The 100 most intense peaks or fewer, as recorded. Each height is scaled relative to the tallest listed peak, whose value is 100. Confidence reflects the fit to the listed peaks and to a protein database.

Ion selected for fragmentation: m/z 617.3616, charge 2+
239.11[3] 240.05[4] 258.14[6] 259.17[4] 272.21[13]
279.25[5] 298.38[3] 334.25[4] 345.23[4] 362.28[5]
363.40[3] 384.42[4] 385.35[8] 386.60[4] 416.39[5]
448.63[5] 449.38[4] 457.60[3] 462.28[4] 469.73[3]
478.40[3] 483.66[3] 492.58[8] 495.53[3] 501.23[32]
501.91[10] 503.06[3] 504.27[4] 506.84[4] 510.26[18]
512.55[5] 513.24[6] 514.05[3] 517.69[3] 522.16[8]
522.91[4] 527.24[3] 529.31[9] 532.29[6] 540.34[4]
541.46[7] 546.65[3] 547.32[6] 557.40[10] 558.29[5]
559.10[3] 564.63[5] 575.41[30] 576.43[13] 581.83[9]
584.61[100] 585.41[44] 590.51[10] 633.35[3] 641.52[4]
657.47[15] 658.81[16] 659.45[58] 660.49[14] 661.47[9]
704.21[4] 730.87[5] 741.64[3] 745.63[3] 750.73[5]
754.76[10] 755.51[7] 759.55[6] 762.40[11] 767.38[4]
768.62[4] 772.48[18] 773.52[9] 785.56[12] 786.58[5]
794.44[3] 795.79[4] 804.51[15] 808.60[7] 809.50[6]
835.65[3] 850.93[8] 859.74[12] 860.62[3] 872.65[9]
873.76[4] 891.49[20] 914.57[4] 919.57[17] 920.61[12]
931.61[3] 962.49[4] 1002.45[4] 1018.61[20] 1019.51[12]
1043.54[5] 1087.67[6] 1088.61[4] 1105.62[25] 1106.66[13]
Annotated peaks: 362.28 y3 +SQK, 659.45 y6 +PTV, 772.48 y7 +L, 919.57 y8 +F, 1018.61 y9 +V, 1105.62 y10 +S, 462.28 b4, 575.41 b5 +L, 773.52 b7 +PT, 872.65 b8 +V, 258.14 y2-NH3, 345.23 y3-NH3, 557.40 b5-H2O, 931.61 a9, 576.43 b5 isotope, 660.49 y6 isotope, 873.76 b8 isotope, 920.61 y8 isotope, 1019.51 y9 isotope, 1106.66 y10 isotope
Proposed peptides: {"KSVFLPTVSQK": "very strong"}
Formula: C57H96N14O16
Calculated monoisotopic mass: 1232.7129 Da
Mass error: -3.4 ppm
Backbone bonds with an ion: 7 of 10
Observed mass: 1232.709 Da
Stretches of unproven order: P6-T7, S9-K11

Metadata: This sample is of Sus scrofa domesticus origin. Experimental condition: strain: Pietrain; material: ejaculated spermatozoa; health: mature fertile; fraction: gel band 3; extract: SDS extraction, SDS-PAGE in-gel tryptic digest. Protease used: trypsin. Instrument: LTQ Orbitrap Velos; fragmentation: CID. Fragments were measured at unit resolution, so match them within 0.5 m/z.